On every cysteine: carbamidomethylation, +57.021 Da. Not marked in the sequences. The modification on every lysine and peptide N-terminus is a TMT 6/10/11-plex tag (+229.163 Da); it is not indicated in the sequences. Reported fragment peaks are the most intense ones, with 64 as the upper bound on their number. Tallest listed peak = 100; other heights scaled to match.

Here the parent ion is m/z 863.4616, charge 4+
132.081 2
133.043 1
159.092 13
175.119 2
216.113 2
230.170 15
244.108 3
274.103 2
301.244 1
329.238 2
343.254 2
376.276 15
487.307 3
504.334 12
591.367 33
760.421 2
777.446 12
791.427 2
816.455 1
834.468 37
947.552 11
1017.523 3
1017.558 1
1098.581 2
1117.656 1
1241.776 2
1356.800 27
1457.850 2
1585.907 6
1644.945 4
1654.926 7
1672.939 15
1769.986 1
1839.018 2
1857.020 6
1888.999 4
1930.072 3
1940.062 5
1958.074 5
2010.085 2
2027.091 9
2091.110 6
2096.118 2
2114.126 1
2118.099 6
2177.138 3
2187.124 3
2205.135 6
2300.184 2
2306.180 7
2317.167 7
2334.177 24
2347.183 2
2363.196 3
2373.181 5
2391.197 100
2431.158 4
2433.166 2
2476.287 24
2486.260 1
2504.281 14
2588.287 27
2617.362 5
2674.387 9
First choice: RGAGAELKDTQSPSTCSEGLLGWSQK
Chance of being right: 0.99
Modifications: only the fixed ones
Formula: C139[13C]12H247N38[15N]3O48S
Explained intensity: 86%
Bond coverage: 18 of 25
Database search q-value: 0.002
From protein: 182 kDa tankyrase-1-binding protein (TNKS1BP1, Q9C0C2)
Neutral mass: 3449.817 Da
Fragment ions:
132.081 2 ?
133.043 1 imm C(cam)
159.092 13 imm W
175.119 2 ?
216.113 2 int GW-CO
230.170 15 whole tag
244.108 3 int GW
274.103 2 int SEG
301.244 1 ?
329.238 2 ?
343.254 2 ?
376.276 15 y1
487.307 3 y2-NH3
504.334 12 y2
591.367 33 y3
760.421 2 y4-NH3
777.446 12 y4
791.427 2 ?
816.455 1 y5-H2O
834.468 37 y5
947.552 11 y6
1017.523 3 ?
1017.558 1 ?
1098.581 2 ?
1117.656 1 y8
1241.776 2 b8
1356.800 27 b9
1457.850 2 b10
1585.907 6 b11
1644.945 4 a12
1654.926 7 b12-H2O
1672.939 15 b12
1769.986 1 b13
1839.018 2 b14-H2O
1857.020 6 b14
1888.999 4 ?
1930.072 3 a15
1940.062 5 b15-H2O
1958.074 5 b15
2010.085 2 ?
2027.091 9 ?
2091.110 6 ?
2096.118 2 ?
2114.126 1 ?
2118.099 6 b16
2177.138 3 a17
2187.124 3 b17-H2O
2205.135 6 b17
2300.184 2 ?
2306.180 7 a18
2317.167 7 b18-NH3
2334.177 24 b18
2347.183 2 ?
2363.196 3 a19
2373.181 5 b19-H2O
2391.197 100 b19
2431.158 4 ?
2433.166 2 ?
2476.287 24 a20
2486.260 1 b20-H2O
2504.281 14 b20
2588.287 27 ?
2617.362 5 b21
2674.387 9 b22

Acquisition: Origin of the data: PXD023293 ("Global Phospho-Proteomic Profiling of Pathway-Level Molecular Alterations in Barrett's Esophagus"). The sample was sourced from Homo sapiens. Sample conditions: material: esophageal biopsy; multiplexed: Barrett's esophagus, paired adjacent normal and non-Barrett's control biopsies. Cleavage enzyme: trypsin. Acquisition was done on Q Exactive HF-X. Note that fragments of known charge are reported as if singly charged.